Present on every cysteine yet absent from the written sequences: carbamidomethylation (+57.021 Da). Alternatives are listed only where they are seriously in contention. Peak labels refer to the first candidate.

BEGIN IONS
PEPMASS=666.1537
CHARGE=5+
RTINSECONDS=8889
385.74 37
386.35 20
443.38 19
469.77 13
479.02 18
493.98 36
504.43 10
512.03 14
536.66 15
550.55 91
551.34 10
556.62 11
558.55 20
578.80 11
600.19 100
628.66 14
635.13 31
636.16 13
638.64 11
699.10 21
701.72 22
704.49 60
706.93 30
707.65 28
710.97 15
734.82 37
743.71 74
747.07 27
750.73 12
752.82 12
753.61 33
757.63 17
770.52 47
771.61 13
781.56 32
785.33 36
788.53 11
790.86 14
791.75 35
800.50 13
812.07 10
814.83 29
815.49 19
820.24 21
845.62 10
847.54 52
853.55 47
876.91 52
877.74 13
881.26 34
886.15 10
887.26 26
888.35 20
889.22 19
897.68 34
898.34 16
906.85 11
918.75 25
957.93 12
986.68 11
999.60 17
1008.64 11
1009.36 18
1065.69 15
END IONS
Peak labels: y8^2+ = 443.38; y9^2+ +T = 493.98; y10^2+ +L = 550.55; y13^2+ +TLV = 706.93; y14^2+ +Y = 788.53; b8^2+ = 479.02; b15^2+ = 820.24; b16^2+ +L = 876.91; b17^2+ +Y = 957.93; b18^2+ +T = 1008.64; b20^3+ +LV = 743.71; b7^2+ or y7^2+ = 385.74; y7 or b7 = 770.52; y23^3+ or b23^3+ = 853.55
Best candidate: NRPTSITWDGLDPGKLYTLVLTDPDAPSRK, probability 99%
Modifications: none
Chemical formula: C148H236N40O47
Matched intensity: 31%
Bonds covered: 8 of 29
Organism: Bos taurus
Order not fixed by the main ion series: N1-W8, D9-K15, L19-V20, D23-K30

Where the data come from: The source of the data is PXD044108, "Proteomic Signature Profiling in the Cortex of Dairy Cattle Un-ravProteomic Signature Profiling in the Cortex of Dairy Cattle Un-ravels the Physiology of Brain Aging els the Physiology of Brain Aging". Sample origin: Bos taurus. Recorded for this sample: material: brain cortex; health: healthy; treatment: adult (7-12 years). The protein sample was treated with trypsin for digestion. Precursors were fragmented using CID; instrument: LTQ Orbitrap. Fragment m/z values are accurate only to about 0.5.